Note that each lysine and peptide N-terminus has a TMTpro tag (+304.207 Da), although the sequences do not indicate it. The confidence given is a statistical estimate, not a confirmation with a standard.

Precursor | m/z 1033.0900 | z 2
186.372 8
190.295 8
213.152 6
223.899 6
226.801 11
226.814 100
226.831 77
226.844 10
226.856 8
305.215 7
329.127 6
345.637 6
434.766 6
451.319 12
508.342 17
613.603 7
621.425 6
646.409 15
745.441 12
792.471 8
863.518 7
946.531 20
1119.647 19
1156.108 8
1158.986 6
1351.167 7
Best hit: VLEWNPQSWLGK [probable]
PTMs: only the fixed ones | Elemental formula: C85[13C]14H151N19[15N]4O24 | Monoisotopic mass: 2064.1653 Da | Error: +0.1 ppm | Backbone bonds with an ion: 5 of 11 | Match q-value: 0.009 | Source protein: Riboflavin synthase (ribB, Q6MIV7) | Taxon: Bdellovibrio bacteriovorus | Order not shown by the fragments: V1-E3, W4-N5, P6-W9
Annotation:
b(5)+	946.531
y(7)+	1119.647
y(2)+	508.342
b(3)+	646.409
y(1)+	451.319
cleaved tag	305.215
y(3)+	621.425

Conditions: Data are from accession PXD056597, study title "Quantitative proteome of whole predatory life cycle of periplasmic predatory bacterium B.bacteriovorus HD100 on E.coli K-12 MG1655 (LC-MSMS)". Species of origin: Bdellovibrio bacteriovorus HD100. Conditions of this sample: strain: HD100 and K-12 MG1655; material: cell pellet; genotype: wild type; medium: Ca/HEPES buffer. Enzyme used for proteolysis: trypsin. MS instrument: Orbitrap Fusion Lumos.